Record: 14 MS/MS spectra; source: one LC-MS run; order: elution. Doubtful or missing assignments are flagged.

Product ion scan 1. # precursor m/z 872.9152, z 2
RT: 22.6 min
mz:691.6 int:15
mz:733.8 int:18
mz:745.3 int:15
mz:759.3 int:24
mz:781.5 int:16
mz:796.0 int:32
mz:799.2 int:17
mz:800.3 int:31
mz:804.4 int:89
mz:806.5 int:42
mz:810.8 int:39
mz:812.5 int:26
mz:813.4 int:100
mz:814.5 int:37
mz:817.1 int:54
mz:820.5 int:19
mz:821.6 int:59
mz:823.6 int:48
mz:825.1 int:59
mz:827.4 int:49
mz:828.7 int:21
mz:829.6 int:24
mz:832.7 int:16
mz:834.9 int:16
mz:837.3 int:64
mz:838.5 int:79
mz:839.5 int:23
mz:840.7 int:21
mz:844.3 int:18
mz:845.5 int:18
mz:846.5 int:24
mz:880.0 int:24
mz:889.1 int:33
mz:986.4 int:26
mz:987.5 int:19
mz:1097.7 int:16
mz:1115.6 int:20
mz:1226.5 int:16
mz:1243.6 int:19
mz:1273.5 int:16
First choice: YSNHQELTATQHTSK
Conf.: probable
Protein match: RNA-binding protein (TCDM_05647, V5BDL5)
Species: Trypanosoma cruzi
Identified fragments: 759.3 (b6), 986.4 (y9), 987.5 (y9 iso1), 1115.6 (y10), 1226.5 (y11-NH3), 1243.6 (y11), 1273.5 (b11)

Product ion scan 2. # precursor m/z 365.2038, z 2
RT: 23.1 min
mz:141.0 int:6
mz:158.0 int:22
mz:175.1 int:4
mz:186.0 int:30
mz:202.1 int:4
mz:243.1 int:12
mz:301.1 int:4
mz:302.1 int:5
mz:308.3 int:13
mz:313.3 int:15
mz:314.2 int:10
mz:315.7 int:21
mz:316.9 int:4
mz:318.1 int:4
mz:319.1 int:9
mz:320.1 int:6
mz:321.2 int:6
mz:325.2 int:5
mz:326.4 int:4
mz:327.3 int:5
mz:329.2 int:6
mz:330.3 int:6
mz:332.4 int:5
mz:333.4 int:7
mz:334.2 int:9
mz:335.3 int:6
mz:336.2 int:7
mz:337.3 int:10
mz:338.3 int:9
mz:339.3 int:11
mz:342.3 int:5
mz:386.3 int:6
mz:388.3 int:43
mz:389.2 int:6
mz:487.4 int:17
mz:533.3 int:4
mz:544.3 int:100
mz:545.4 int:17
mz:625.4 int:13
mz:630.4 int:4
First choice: NAGVNVR
Conf.: confident
Protein match: T-complex protein 1 subunit delta (TCDM_09015, V5AR01)
Species: Trypanosoma cruzi
Identified fragments: 158.0 (a2 or y1-NH3), 175.1 (y1), 186.0 (b2), 243.1 (b3), 308.3 (y6^2+), 325.2 (b4-NH3), 342.3 (b4), 388.3 (y3), 389.2 (y3 iso1), 487.4 (y4), 544.3 (y5), 545.4 (y5 iso1)

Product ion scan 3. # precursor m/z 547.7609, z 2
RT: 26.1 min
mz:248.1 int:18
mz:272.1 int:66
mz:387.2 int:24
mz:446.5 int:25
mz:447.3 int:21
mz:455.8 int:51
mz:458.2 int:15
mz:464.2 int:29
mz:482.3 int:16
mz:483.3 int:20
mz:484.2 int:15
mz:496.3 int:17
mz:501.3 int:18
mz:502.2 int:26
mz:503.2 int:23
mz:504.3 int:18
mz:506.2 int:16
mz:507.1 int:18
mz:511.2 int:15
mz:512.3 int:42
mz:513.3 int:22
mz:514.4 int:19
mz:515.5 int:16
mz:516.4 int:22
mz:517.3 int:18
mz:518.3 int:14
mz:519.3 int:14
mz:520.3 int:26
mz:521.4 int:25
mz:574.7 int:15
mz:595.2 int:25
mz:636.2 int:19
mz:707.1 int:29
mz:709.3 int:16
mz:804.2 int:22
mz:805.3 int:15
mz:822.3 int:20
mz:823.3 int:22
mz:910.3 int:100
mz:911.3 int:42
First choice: ALSNNMSETK
Conf.: confident
Protein match: Aminoglycoside phosphotransferase domain-containing protein (TCDM_08893, V5BFW1)
Species: Trypanosoma cruzi
Identified fragments: 248.1 (y2), 272.1 (b3), 455.8 (y8^2+), 464.2 (y4), 482.3 (b5-H2O), 483.3 (b5-NH3), 512.3 (y9^2+), 595.2 (y5), 709.3 (y6), 823.3 (y7), 910.3 (y8), 911.3 (y8 iso1)

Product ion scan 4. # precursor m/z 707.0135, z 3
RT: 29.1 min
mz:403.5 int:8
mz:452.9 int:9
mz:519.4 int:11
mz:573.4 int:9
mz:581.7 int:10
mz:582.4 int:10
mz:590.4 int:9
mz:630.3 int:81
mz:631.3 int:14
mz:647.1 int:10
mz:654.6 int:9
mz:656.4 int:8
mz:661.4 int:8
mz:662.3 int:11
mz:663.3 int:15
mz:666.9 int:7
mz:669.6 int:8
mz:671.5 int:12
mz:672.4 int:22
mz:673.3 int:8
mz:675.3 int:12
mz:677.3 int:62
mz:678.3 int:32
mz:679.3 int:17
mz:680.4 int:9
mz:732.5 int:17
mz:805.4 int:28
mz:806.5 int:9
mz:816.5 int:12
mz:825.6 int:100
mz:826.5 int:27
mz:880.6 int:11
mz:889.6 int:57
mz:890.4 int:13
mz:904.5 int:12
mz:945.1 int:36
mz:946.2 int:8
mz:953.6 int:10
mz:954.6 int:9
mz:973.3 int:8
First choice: NVQKGEATEEEVKSATQDR
Conf.: confident
Protein match: 60S ribosomal protein L13 (TCDM_00273, V5BX72)
Species: Trypanosoma cruzi
Identified fragments: 452.9 (y8^2+), 519.4 (y4), 581.7 (y10^2+), 590.4 (y5), 656.4 (b6), 677.3 (y6), 678.3 (y6 iso1), 732.5 (y13^2+), 805.4 (y7), 806.5 (y7 iso1), 825.6 (y15^2+), 889.6 (y16^2+), 904.5 (y8), 953.6 (y17^2+), 973.3 (b18^2+)

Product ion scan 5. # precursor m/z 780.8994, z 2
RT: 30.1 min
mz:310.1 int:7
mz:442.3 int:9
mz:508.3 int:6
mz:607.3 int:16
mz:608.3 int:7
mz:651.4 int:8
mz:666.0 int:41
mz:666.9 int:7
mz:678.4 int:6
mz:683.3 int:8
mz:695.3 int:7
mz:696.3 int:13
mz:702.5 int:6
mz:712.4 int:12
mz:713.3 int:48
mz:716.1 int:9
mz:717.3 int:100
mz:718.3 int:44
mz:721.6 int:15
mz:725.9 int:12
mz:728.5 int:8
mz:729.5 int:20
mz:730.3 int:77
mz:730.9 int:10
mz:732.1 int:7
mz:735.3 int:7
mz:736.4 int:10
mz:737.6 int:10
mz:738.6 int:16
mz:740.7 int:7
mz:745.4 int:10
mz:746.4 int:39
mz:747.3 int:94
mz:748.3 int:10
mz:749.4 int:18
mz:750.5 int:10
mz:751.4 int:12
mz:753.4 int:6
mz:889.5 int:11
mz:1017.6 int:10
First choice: ETPSEKNPAPTVYK
Conf.: probable
Identified fragments: 442.3 (b8^2+), 607.3 (y5), 608.3 (y5 iso1), 666.0 (y12^2+), 678.4 (y6), 889.5 (y8), 1017.6 (y9)

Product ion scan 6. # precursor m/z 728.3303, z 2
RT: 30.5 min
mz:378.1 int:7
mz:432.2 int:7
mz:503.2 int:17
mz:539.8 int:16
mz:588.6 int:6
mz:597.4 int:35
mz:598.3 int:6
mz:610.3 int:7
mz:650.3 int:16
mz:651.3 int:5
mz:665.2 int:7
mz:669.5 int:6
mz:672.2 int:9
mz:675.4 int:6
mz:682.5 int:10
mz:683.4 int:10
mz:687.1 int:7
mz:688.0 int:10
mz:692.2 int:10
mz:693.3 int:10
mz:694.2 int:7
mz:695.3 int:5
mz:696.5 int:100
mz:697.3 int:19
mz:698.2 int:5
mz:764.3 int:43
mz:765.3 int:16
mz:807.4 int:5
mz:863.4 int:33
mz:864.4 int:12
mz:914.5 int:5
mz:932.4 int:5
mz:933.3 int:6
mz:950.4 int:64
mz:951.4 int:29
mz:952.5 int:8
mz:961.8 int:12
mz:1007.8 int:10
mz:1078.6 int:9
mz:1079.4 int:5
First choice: M(ox)DDKSVNFAQER
Conf.: confident
Protein match: Elongation factor 1-alpha (Ef-1-alpha) (TCDM_04654, V5DGZ5)
Species: Trypanosoma cruzi
Identified fragments: 378.1 (b3), 432.2 (y3), 503.2 (y4), 539.8 (y9^2+), 597.4 (y10^2+), 650.3 (y5), 651.3 (y5 iso1), 675.4 (b6-NH3), 692.2 (b6), 764.3 (y6), 765.3 (y6 iso1), 863.4 (y7), 864.4 (y7 iso1), 932.4 (y8-H2O), 933.3 (y8-NH3), 950.4 (y8), 951.4 (y8 iso1), 1078.6 (y9), 1079.4 (y9 iso1)

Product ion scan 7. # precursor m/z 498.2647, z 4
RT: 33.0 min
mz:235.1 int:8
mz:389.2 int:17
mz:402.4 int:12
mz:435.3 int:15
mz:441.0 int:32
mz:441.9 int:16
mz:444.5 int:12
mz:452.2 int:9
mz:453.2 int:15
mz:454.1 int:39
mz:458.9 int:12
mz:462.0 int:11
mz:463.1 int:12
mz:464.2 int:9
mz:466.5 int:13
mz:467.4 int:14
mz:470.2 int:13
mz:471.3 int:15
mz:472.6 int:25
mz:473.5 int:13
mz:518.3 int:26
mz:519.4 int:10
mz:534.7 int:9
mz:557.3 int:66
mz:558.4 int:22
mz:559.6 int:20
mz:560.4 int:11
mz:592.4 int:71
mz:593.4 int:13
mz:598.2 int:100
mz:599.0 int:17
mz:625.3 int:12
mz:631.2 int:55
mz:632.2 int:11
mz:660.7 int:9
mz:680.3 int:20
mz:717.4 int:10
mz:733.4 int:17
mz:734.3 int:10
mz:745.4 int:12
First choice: VVDKDIHATHENLETLR
Conf.: confident
Identified fragments: 389.2 (y3), 441.0 (y11^3+), 454.1 (b12^3+), 518.3 (y4), 519.4 (y4 iso1), 557.3 (b5), 558.4 (b5 iso1), 592.4 (y10^2+), 598.2 (y15^3+), 631.2 (y5 or y16^3+), 660.7 (y11^2+), 680.3 (b12^2+), 717.4 (y12^2+), 745.4 (y6)

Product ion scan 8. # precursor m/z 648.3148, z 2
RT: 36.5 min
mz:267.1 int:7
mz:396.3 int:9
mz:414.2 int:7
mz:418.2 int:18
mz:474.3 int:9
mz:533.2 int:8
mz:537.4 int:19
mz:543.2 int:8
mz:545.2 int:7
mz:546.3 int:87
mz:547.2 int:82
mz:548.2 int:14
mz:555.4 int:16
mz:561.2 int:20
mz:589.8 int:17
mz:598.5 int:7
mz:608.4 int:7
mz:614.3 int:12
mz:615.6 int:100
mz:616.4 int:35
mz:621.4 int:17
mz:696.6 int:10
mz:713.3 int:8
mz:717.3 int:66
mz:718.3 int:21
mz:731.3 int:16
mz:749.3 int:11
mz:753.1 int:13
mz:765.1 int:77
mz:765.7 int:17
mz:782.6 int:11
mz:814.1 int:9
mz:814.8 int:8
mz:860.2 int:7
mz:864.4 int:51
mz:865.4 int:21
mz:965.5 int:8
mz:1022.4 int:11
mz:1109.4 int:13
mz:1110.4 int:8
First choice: VSSGTFAVEQDR
Conf.: confident
Protein match: C2 domain-containing protein (TCDM_06709, V5BG00)
Species: Trypanosoma cruzi
Identified fragments: 414.2 (b5-H2O), 418.2 (y3), 474.3 (y8-H2O^2+), 546.3 (y10-H2O^2+), 555.4 (y10^2+), 561.2 (b6-H2O), 589.8 (y11-H2O^2+), 717.3 (y6), 718.3 (y6 iso1), 731.3 (b8-H2O), 749.3 (b8), 864.4 (y7), 865.4 (y7 iso1), 965.5 (y8), 1022.4 (y9), 1109.4 (y10), 1110.4 (y10 iso1)

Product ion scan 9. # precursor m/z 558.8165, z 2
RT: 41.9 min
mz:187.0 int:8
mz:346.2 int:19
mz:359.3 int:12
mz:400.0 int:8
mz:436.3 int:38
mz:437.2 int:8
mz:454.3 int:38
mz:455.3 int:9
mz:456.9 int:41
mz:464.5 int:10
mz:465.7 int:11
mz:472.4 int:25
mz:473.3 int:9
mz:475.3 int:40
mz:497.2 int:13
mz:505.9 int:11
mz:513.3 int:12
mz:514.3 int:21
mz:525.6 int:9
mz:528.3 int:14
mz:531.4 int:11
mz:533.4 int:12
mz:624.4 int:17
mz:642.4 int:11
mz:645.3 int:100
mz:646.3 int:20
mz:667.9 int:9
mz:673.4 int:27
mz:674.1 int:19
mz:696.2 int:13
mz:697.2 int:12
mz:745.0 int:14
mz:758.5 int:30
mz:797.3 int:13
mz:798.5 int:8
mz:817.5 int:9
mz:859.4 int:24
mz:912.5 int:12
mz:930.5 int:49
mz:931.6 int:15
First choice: SVATLVAEGAAK
Conf.: confident
Identified fragments: 187.0 (b2), 346.2 (y4), 359.3 (b4), 454.3 (b5-H2O), 455.3 (b5-H2O iso1), 456.9 (y10-H2O^2+), 475.3 (y5), 528.3 (y6-H2O), 624.4 (b7-H2O), 642.4 (b7), 645.3 (y7), 646.3 (y7 iso1), 758.5 (y8), 859.4 (y9), 930.5 (y10), 931.6 (y10 iso1)

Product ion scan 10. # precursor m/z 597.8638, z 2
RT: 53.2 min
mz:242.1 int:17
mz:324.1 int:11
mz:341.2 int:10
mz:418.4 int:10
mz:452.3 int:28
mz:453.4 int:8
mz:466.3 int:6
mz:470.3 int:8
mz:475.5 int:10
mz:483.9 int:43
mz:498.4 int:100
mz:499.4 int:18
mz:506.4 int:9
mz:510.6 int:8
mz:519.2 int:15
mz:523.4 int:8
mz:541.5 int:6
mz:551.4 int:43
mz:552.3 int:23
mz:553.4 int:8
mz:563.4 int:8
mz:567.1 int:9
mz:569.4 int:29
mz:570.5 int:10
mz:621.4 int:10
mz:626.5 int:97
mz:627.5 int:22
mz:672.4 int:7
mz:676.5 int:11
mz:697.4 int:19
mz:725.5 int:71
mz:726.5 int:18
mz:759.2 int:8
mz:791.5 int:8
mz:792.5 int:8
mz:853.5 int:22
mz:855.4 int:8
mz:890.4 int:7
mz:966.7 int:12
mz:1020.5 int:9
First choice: EVLQVQPLLR
Conf.: confident
Protein match: Coatomer subunit beta (TCDM_09757, V5B9A3)
Species: Trypanosoma cruzi
Identified fragments: 452.3 (b4-H2O), 453.4 (b4-H2O iso1), 470.3 (b4), 483.9 (y8^2+), 498.4 (y4), 499.4 (y4 iso1), 551.4 (b5-H2O), 569.4 (b5), 570.5 (b5 iso1), 626.5 (y5), 627.5 (y5 iso1), 697.4 (b6), 725.5 (y6), 726.5 (y6 iso1), 853.5 (y7), 890.4 (b8-NH3), 966.7 (y8), 1020.5 (b9)

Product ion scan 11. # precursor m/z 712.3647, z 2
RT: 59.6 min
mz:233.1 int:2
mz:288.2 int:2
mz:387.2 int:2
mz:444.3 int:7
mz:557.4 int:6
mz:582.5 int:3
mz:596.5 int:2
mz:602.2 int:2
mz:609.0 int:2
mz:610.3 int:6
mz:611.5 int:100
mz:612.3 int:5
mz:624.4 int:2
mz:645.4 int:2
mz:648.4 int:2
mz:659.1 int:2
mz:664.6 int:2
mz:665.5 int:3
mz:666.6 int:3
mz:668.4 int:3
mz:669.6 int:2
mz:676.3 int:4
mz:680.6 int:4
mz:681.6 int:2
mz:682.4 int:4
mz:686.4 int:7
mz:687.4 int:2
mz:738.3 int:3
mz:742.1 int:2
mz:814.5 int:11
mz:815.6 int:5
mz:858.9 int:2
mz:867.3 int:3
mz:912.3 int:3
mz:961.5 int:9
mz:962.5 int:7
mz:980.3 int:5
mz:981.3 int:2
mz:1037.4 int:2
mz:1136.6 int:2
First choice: SDPYFQELGVLR
Conf.: confident
Protein match: DUF7623 domain-containing protein (TCDM_08842, V5BG02)
Species: Trypanosoma cruzi
Identified fragments: 288.2 (y2), 387.2 (y3), 444.3 (y4), 557.4 (y5), 610.3 (b5), 611.5 (y10^2+), 668.4 (y6-H2O), 686.4 (y6), 687.4 (y6 iso1), 738.3 (b6), 814.5 (y7), 815.6 (y7 iso1), 867.3 (b7), 961.5 (y8), 980.3 (b8), 981.3 (b8 iso1), 1037.4 (b9), 1136.6 (b10)

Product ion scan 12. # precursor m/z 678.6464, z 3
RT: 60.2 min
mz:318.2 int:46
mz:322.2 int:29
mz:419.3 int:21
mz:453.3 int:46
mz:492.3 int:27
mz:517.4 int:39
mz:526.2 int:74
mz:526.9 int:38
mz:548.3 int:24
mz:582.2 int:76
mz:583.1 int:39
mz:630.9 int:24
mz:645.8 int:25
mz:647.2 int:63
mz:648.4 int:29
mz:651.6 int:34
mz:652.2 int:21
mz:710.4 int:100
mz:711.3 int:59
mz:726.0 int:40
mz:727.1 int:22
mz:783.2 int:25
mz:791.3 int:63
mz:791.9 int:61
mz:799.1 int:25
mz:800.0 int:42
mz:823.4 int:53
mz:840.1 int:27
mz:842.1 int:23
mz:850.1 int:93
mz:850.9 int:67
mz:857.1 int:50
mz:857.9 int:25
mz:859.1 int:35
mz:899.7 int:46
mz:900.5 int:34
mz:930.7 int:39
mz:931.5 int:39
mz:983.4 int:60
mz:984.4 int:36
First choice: M(ox)AVTFVGNNTC(cam)IQEMFR
Conf.: confident
Identified fragments: 318.2 (b3), 322.2 (y2), 453.3 (y3), 492.3 (y7^2+), 517.4 (b10-H2O^2+), 526.2 (b10^2+), 548.3 (b5-H2O), 582.2 (y4), 710.4 (y5), 711.3 (y5 iso1), 791.3 (b14^2+), 823.4 (y6), 857.1 (b15^2+), 859.1 (y14^2+), 930.7 (b16^2+), 983.4 (y7), 984.4 (y7 iso1)

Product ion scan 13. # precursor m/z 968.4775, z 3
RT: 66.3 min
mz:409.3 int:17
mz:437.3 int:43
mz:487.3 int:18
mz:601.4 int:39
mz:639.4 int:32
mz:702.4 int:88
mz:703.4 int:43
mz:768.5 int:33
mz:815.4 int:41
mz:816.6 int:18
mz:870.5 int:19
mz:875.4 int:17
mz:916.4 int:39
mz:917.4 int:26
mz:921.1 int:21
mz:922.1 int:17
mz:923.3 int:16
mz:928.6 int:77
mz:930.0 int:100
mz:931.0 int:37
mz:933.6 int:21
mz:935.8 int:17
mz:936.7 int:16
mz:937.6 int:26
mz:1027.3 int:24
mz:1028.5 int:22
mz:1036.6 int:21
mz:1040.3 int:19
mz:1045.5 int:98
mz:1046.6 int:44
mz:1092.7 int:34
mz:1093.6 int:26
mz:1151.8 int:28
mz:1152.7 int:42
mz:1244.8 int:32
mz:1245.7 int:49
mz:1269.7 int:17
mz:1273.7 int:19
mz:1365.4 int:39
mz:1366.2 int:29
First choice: GGGNATQASMLSNEELANIETLTNAQLR
Conf.: probable
Protein match: Proteasome regulatory ATPase subunit 2 (TCDM_02541, V5B5X6)
Species: Trypanosoma cruzi
Identified fragments: 487.3 (y4), 601.4 (y5), 702.4 (y6), 703.4 (y6 iso1), 815.4 (y7), 875.4 (b10), 916.4 (y8), 917.4 (y8 iso1), 921.1 (b19-H2O^2+), 930.0 (b19^2+), 1045.5 (y9), 1046.6 (y9 iso1), 1092.7 (b22-H2O^2+), 1151.8 (b23^2+), 1244.8 (b25^2+), 1365.4 (b27^2+)

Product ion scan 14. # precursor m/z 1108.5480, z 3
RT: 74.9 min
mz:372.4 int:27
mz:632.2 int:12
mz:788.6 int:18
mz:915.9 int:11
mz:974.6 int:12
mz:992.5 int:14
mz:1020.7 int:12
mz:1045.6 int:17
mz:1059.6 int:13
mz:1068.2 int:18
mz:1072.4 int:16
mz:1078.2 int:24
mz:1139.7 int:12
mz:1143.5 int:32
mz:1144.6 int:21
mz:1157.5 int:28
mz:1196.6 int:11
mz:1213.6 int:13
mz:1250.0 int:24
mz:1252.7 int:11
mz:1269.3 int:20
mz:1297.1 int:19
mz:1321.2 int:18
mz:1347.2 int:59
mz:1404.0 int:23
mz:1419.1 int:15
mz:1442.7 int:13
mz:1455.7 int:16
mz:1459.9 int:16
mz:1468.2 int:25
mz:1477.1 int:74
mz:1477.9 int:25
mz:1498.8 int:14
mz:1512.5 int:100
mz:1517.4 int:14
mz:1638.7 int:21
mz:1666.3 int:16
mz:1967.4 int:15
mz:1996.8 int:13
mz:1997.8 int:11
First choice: NGVTVVAEGANMPTTTDATMEFINAGVLFAPGK
Conf.: possible
Identified fragments: 372.4 (y4 or b4), 632.2 (y6), 788.6 (y8), 915.9 (b19^2+), 1143.5 (b12), 1144.6 (b12 iso1), 1213.6 (y23^2+), 1297.1 (b26^2+), 1442.7 (b15), 1477.1 (y29^2+ or b29^2+), 1512.5 (b30^2+)

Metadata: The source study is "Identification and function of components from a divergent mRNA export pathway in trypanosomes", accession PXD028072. Taxon: Trypanosoma cruzi Dm28c. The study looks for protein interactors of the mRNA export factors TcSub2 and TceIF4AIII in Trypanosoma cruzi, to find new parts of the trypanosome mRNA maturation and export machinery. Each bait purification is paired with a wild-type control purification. The sample: strain: Dm28c; genotype: wild type. Cleavage enzyme: trypsin. Instrument used: LTQ Orbitrap XL ETD. Fragment m/z values are accurate only to about 0.5.